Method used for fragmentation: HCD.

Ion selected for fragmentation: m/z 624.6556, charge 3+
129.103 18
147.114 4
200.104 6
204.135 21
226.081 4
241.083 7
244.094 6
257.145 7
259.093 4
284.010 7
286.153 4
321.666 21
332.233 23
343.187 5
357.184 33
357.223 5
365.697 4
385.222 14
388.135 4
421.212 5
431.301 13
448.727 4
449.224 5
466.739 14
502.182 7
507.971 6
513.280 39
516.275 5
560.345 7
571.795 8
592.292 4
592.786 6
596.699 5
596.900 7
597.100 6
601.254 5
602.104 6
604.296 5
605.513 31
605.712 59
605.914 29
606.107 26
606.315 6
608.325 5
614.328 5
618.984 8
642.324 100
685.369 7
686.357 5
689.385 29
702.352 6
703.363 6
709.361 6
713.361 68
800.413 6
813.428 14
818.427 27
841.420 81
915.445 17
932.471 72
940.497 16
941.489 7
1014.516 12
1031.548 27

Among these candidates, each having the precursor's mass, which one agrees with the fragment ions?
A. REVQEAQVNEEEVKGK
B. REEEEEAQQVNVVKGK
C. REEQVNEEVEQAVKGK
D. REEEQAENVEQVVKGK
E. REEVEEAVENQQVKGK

Candidate A, REVQEAQVNEEEVKGK. Matched fragment ions of the b and y series: 23 for A, 5 for B, 7 for C, 5 for D and 5 for E.

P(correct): 99%
Assigned peaks: 147.11 [y1]; 204.14 [y2]; 332.23 [y3]; 431.30 [y4]; 560.35 [y5]; 689.39 [y6]; 818.43 [y7]; 932.47 [y8]; 466.74 [y8++]; 1031.55 [y9]; 516.28 [y9++]; 286.15 [b2]; 385.22 [b3]; 513.28 [b4]; 257.15 [b4++]; 642.32 [b5]; 321.67 [b5++]; 713.36 [b6]; 357.18 [b6++]; 841.42 [b7]; 421.21 [b7++]; 940.50 [b8]; 592.29 [b10++]; 129.10 [y1-H2O]; 800.41 [y7-H2O]; 915.45 [y8-NH3]; 1014.52 [y9-NH3]; 571.80 [y10-NH3++]; 357.22 [a3]; 614.33 [a5]; 685.37 [a6]; 813.43 [a7]; 618.98 [precursor-NH3+++]; 200.10 [internal-AQ]; 241.08 [internal-EE-H2O]; 244.09 [internal-NE]; 259.09 [internal-EE]; 388.14 [internal-EEE]; 502.18 [internal-NEEE]